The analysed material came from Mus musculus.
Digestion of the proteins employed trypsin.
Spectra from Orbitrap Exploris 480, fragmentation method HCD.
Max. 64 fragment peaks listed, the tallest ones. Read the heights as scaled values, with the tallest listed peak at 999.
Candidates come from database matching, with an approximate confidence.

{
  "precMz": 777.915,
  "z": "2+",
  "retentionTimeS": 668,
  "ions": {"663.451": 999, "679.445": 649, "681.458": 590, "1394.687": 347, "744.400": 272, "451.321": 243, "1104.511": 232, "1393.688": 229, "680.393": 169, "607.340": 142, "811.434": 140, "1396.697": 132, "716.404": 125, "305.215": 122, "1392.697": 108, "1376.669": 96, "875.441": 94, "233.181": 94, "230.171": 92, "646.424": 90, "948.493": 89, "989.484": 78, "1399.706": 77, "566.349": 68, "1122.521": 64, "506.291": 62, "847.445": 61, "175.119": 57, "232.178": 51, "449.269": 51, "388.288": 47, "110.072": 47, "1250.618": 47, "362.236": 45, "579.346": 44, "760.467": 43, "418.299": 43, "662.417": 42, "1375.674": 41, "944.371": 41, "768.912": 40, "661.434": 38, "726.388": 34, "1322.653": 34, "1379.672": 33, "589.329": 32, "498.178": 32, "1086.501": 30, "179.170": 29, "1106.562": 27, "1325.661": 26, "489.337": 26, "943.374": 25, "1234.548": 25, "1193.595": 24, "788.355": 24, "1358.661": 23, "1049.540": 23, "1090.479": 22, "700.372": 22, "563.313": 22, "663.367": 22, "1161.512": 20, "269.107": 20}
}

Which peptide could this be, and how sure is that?
1) (+304.21)-GSGTHMNDK(+304.21), confident, 99%

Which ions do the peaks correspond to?
110.072,imm H
305.215,whole tag
362.236,b1
449.269,b2
451.321,y1
498.178,HMND internal
506.291,b3
566.349,y2
579.346,a4
589.329,b4-H2O
607.340,b4
663.367,y3-NH3
680.393,y3
716.404,a5
726.388,b5-H2O
744.400,b5
768.912,parent-H2O²⁺
811.434,y4
847.445,a6
875.441,b6
948.493,y5
989.484,b7
1049.540,y6
1086.501,b8-H2O
1104.511,b8
1106.562,y7
1193.595,y8